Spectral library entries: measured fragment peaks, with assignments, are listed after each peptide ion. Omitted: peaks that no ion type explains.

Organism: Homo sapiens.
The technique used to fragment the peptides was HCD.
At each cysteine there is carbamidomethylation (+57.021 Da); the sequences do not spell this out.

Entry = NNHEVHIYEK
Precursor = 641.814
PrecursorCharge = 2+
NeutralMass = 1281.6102
|idx|m/e|Intensity|Annotation|
|---|---|---|---|
|1|110.072|82|imm. H|
|2|129.103|100|y1-H2O|
|3|130.087|55|y1-NH3|
|4|136.076|32|imm. Y|
|5|147.113|93|y1|
|6|237.135|38|internal VH|
|7|258.144|52|y2-H2O|
|8|276.156|46|y2|
|9|349.124|26|b3-NH3|
|10|366.165|73|b6++|
|11|439.220|81|y3|
|12|495.197|39|b4|
|13|527.771|79|y8++|
|14|552.305|38|y4|
|15|568.761|22|b9++|
|16|594.261|37|b5|
|17|633.300|86|p-NH3++|
|18|689.364|36|y5|
|19|714.294|35|b6-NH3|
|20|731.320|61|b6|
|21|788.435|36|y6|
|22|844.407|32|b7|
|23|917.474|57|y7|
|24|1054.534|73|y8|
Match probability: 99%

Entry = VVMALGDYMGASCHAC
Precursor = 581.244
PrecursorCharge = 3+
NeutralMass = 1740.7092
|idx|m/e|Intensity|Annotation|
|---|---|---|---|
|1|104.053|63|imm. M|
|2|110.071|33|imm. H|
|3|136.076|100|imm. Y|
|4|171.149|67|a2|
|5|179.048|10|y1|
|6|185.128|12|internal AL|
|7|199.143|32|b2|
|8|203.084|8|internal MA|
|9|209.104|13|internal HA|
|10|242.151|10|internal ALG|
|11|286.139|11|internal LGD|
|12|298.098|9|internal CH|
|13|302.152|13|internal VMA|
|14|330.183|13|b3|
|15|387.143|37|y3|
|16|401.220|8|b4|
|17|514.303|14|b5|
|18|547.174|12|y4|
|19|634.204|40|y5|
|20|705.249|8|y6|
|21|762.264|78|y7|
Match probability: 99%